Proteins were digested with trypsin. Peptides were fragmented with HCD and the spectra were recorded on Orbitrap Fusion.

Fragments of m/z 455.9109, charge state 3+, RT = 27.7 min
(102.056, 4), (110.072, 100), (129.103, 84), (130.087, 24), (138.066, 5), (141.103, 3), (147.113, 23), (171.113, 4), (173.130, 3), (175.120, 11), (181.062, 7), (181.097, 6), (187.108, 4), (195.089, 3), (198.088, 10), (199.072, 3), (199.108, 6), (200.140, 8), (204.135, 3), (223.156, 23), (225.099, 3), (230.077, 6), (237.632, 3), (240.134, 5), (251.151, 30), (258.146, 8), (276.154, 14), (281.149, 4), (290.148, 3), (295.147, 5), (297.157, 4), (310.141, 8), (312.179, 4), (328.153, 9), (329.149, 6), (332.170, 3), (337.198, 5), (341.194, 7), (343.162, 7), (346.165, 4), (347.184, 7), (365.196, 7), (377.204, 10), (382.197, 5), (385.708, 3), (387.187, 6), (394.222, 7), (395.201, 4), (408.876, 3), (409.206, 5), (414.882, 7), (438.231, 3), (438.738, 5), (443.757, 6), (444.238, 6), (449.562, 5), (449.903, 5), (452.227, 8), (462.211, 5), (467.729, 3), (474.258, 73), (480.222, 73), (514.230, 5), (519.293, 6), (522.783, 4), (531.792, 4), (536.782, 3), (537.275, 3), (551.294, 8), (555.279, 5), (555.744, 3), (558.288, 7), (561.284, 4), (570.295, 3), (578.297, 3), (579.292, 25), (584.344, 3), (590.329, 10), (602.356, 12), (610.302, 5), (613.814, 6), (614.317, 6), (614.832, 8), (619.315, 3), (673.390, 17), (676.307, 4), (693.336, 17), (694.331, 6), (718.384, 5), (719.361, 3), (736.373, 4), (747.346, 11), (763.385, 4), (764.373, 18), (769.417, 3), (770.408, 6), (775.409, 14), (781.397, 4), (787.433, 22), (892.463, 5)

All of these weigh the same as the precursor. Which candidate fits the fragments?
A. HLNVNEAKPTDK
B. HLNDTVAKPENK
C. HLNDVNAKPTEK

Best fit: C
How many b and y ions match? 7 for A, 8 for B and 22 for C.

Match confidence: very strong
Ion assignments:
Imm-E	102.056
Imm-H	110.072
y1-H2O	129.103
y1-NH3	130.087
y1	147.113
internal-PT-CO	171.113
internal-PT-H2O	181.097
internal-PT	199.108
internal-AK	200.140
a2	223.156
internal-ND	230.077
y4++	237.632
b2	251.151
y2-H2O	258.146
y2	276.154
b5++	290.148
internal-PTE-H2O	310.141
internal-PTE	328.153
internal-NDV	329.149
y6++	337.198
internal-LND	343.162
b3-H2O	347.184
b3	365.196
y3	377.204
y7-NH3++	385.708
y7++	394.222
b8-NH3++	438.231
y8++	443.757
prec-H2O+++	449.903
a4	452.227
b4-H2O	462.211
y4	474.258
b4	480.222
b10-H2O++	536.782
b10-NH3++	537.275
a5	551.294
y10++	558.288
b5-H2O	561.284
b5	579.292
y5-H2O	584.344
y5	602.356
b11++	610.302
y11++	614.832
y6	673.390
b6-NH3	676.307
b6	693.336
a7	736.373
b7-NH3	747.346
b7	764.373
y7-H2O	769.417
y7-NH3	770.408
y7	787.433
b8	892.463